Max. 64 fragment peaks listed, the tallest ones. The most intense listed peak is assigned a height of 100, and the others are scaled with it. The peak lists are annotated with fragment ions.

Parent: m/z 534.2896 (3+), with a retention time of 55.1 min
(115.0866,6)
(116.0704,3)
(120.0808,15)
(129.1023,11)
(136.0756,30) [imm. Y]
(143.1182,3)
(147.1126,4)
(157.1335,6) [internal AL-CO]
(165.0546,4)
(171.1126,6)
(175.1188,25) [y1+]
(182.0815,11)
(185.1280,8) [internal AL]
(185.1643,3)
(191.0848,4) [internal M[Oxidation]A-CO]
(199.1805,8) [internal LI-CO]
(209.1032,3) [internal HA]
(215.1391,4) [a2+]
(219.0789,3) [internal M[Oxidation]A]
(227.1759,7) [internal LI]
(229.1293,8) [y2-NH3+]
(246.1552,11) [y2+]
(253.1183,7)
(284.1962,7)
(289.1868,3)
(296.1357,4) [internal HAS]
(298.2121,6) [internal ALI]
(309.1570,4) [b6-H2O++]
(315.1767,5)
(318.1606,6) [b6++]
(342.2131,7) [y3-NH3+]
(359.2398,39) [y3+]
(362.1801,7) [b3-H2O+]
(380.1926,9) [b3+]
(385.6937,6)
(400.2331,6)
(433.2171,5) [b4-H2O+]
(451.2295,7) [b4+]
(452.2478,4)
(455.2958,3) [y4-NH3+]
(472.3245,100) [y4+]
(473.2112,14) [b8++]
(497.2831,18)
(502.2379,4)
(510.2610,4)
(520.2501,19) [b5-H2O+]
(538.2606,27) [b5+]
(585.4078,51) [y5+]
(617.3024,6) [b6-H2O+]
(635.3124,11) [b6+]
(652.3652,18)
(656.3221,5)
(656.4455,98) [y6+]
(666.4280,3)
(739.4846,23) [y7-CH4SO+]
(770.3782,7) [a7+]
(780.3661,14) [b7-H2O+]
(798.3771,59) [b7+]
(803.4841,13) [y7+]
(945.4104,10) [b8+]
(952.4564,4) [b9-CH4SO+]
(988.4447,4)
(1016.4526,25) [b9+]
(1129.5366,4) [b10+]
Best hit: ELHASPYM[Oxidation]ALILAR (prob. 99%)
Mods: oxidation on M8; Molecular formula: C72H117N19O20S; Theoretical neutral mass: 1599.8443 Da; Precursor error: +1.7 ppm; Intensity explained: 81%; Bonds covered: 11 of 13; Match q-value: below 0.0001; Protein: Ras-GAP domain-containing protein (SMACR_02368, A0A8S8ZSU8); Protein's organism: Sordaria macrospora; Measured neutral mass: 1599.847 Da; Residues whose order the peaks leave open: E1-H3

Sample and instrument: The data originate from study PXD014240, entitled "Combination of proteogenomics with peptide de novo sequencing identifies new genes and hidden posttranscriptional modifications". The sample was sourced from Sordaria macrospora. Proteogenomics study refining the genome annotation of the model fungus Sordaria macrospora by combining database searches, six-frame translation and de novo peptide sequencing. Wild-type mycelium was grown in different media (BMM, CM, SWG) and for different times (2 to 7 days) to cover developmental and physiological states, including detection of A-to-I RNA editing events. Conditions of this sample: strain: R19027 (wild type); genotype: wild type; genome: PRJNA391581; material: mycelium; time: 7 days; medium: BMM liquid medium; method: trypsin digestion, pH 8. Protease for the digest: trypsin.